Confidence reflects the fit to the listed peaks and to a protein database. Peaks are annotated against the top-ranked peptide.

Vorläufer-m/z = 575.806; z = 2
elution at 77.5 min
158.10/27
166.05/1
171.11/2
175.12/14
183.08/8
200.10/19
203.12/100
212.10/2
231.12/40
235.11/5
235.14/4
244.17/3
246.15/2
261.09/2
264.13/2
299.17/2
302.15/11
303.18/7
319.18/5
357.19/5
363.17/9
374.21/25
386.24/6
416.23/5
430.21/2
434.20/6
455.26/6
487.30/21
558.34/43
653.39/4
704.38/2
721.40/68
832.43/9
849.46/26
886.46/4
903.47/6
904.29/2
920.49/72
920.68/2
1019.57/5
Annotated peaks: y1 (175.12), y2 (246.15), y3 (303.18), y4 (374.21), y5 (487.30), y6 (558.34), y7 (721.40), y8 (849.46), y9 (920.49), y10 (1019.57), b2 (231.12), b3 (302.15), b4 (430.21), y4-NH3 (357.19), y7-NH3 (704.38), y8-NH3 (832.43), y9-NH3 (903.47), a2 (203.12), internal VA (171.11), internal AQ (200.10), internal YA (235.11), internal VAQ (299.17), internal AQY (363.17), internal AQYA (434.20)
Possible identities:
1. MVAQYAIAGAR	firm, 99%
Modifications: none
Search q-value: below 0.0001
Species: Pseudomonas aeruginosa
Stretches of unproven order: none

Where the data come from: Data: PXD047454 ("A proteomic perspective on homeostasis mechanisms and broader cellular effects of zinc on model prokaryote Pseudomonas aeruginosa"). Organism(s): Pseudomonas aeruginosa PAO1. Sample conditions: material: cells; medium: M9 minimal medium; time: 16 h (mid-log phase). The proteins underwent trypsin digestion. The instrument used was Q Exactive.